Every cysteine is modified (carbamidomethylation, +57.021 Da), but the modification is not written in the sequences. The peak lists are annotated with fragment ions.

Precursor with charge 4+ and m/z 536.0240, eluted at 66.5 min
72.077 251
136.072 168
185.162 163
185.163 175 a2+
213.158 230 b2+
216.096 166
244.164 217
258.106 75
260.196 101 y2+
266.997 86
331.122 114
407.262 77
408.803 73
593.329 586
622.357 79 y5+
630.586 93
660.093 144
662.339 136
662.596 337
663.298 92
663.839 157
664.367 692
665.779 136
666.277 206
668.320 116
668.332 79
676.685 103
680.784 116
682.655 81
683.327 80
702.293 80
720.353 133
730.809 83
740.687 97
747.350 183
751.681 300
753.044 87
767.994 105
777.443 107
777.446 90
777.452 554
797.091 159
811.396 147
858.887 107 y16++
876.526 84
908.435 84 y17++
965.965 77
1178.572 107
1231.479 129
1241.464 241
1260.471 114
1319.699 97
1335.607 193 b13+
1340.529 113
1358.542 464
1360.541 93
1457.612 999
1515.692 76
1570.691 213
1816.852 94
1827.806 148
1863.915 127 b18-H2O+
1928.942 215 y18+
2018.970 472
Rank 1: IVLVGEIGGSNEELAAQYIK plus a calcium ion in place of two protons (+37.947 Da), site not determined, 25%

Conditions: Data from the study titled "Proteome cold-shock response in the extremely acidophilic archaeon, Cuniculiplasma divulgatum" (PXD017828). Sample: Cuniculiplasma divulgatum. Recorded for this sample: strain: S5 (JCM 30642T); material: cells; medium: modified DSMZ medium 88. Protein cleavage by trypsin.